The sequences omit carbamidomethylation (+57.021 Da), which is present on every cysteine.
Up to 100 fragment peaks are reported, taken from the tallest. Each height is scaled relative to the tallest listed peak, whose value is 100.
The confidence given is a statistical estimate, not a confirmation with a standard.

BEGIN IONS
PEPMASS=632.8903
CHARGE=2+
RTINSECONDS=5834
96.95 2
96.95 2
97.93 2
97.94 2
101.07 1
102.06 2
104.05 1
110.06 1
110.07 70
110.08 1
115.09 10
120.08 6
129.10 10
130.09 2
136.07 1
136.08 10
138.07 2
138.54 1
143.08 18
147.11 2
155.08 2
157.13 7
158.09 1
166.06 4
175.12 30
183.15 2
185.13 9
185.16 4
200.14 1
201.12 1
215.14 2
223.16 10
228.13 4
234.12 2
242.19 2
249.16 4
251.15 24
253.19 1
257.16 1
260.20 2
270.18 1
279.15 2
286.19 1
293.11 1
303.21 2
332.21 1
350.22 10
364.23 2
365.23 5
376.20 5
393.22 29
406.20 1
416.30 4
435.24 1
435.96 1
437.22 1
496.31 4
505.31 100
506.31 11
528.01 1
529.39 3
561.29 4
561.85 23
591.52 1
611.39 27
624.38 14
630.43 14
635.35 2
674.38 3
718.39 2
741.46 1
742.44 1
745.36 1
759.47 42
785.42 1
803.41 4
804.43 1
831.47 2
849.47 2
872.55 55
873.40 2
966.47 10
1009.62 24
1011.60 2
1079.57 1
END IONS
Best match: [Carbamyl]-VIHLETLLKR
Confidence in the match: 0.90
Close rivals: nothing close
PTMs: carbamylation on the N-terminus
Chemical formula: C57H101N17O15
Precursor mass error: -0.2 ppm
Measured neutral mass: 1263.766 Da
Residues whose order the peaks leave open: T6-L7
Assigned peaks: 505.31 is y(8)++ | 110.07 is imm. H | 872.55 is y(7)+ | 759.47 is y(6)+ | 175.12 is y(1)+ | 393.22 is b(3)+ | 1009.62 is y(8)+ | 251.15 is internal IH | 561.85 is y(9)++ | 143.08 is b(1)+ | 630.43 is y(5)+ | 624.38 is p-NH3++ | 506.31 is b(4)+ | 223.16 is internal IH-CO | 115.09 is a(1)+ | 365.23 is a(3)+ | 496.31 is y(8)-H2O++ | 416.30 is y(3)+ | 242.19 is internal LK | 364.23 is internal IHL | 303.21 is y(2)+ | 718.39 is b(6)-H2O+ | 215.14 is internal TL | 831.47 is b(7)-H2O+ | 635.35 is b(5)+ | 102.06 is imm. E | 286.19 is y(2)-NH3+ | 741.46 is y(6)-H2O+ | 742.44 is y(6)-NH3+ | 158.09 is y(1)-NH3+

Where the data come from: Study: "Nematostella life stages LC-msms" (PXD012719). Sample: Nematostella vectensis. Protease: trypsin. Spectra were recorded on Q Exactive using HCD fragmentation.